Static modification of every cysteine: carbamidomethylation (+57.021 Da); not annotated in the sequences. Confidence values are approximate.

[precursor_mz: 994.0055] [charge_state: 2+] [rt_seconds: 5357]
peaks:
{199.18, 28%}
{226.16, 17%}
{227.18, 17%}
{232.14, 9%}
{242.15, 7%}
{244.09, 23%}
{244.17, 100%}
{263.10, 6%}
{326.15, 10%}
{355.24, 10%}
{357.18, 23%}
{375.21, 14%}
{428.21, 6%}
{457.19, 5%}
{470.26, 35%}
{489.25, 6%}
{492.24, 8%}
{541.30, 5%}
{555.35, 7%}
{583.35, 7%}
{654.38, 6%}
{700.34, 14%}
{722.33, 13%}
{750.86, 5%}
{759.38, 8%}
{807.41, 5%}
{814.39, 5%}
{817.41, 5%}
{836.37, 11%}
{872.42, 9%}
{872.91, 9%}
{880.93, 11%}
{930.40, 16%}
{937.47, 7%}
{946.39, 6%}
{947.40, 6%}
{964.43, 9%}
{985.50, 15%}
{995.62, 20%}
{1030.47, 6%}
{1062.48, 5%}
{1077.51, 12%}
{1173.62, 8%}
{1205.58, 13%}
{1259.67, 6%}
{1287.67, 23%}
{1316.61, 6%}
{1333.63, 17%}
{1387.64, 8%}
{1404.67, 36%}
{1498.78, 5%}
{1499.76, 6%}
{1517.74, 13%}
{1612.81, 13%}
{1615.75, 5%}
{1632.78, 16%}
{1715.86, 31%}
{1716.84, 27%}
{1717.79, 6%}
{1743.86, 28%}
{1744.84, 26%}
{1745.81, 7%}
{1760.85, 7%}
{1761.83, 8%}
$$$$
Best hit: not identified
Neutral mass: 1985.996 Da

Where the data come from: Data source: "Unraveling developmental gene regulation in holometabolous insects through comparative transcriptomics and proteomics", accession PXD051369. Sample: Bombyx mori. Sample details: material: whole animal; time: egg, freshly laid (white); stage: egg. The protein sample was treated with trypsin for digestion. Spectra were acquired by HCD fragmentation; the instrument was Orbitrap Exploris 480.